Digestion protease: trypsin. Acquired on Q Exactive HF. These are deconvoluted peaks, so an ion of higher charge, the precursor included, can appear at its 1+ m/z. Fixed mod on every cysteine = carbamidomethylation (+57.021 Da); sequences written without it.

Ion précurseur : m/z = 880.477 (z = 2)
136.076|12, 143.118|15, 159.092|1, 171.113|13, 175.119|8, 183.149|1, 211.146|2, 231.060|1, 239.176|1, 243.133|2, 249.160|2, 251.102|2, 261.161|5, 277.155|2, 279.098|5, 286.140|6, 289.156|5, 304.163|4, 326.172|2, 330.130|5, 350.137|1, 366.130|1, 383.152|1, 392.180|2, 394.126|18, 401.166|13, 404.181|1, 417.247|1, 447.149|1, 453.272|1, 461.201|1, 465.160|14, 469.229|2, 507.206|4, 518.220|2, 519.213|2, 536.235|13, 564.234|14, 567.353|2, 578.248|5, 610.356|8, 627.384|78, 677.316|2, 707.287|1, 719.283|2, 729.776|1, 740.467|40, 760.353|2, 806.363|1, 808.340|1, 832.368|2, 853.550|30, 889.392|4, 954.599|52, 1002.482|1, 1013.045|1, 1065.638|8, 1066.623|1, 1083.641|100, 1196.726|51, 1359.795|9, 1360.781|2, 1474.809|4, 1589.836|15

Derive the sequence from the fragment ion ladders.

The precursor at m/z 880.477, charge 2+, has a neutral mass of 1758.939 Da.

The y series goes from the C-terminus, and its starting value is water plus a proton (19.018):
y1 175.119: +156.101 = R
y2 304.163: +129.044 = E
y3 417.247: +113.084 = L/I
y5 627.384: +210.137 = a gap, perhaps L/I + P
y6 740.467: +113.083 = L/I
y7 853.550: +113.083 = L/I
y8 954.599: +101.049 = T
y9 1083.641: +129.042 = E
y10 1196.726: +113.085 = L/I
y11 1359.795: +163.069 = Y
y12 1474.809: +115.014 = D
y13 1589.836: +115.027 = D
How far from the last y ion to MH+? 170.11 = a gap, perhaps A + V, or G + L/I

b series, N-terminal end first, starting from the mass of a proton (1.007):
b2 171.113: +170.106 = a gap, perhaps A + V, or G + L/I
b3 286.140: +115.027 = D
b4 401.166: +115.026 = D
b5 564.234: +163.068 = Y
b6 677.316: +113.082 = L/I
b7 806.363: +129.047 = E

These steps get as far as <170.106>DDYLETLL<210.137>LER, leaving the gaps open. L is written for L/I.

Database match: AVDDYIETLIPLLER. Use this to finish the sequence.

170.106 = AV (calculated 170.106)
210.137 = PL (calculated 210.137)
Whole peptide: calculated 1758.940 Da, measured 1758.939.

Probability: 99%
Peak assignments:
Y immonium 136.076
a(2)+ 143.118
b(2)+ 171.113
y(1)+ 175.119
int(IP-CO) 183.149
int(IP) 211.146
int(DD) 231.060
int(IE) 243.133
int(YI-CO) 249.160
int(DY-CO) 251.102
int(YI) 277.155
int(DY) 279.098
b(3)+ 286.140
y(2)+ 304.163
int(VDD) 330.130
b(4)-H2O+ 383.152
int(DYI) 392.180
int(DDY) 394.126
b(4)+ 401.166
y(3)+ 417.247
int(PLLE) 453.272
int(DDYI) 507.206
a(5)+ 536.235
b(5)+ 564.234
y(5)-NH3+ 610.356
y(5)+ 627.384
b(6)+ 677.316
y(6)+ 740.467
b(7)+ 806.363
y(7)+ 853.550
b(8)-H2O+ 889.392
y(8)+ 954.599
b(9)-H2O+ 1002.482
y(9)-H2O+ 1065.638
y(9)-NH3+ 1066.623
y(9)+ 1083.641
y(10)+ 1196.726
y(11)+ 1359.795
y(12)+ 1474.809
y(13)+ 1589.836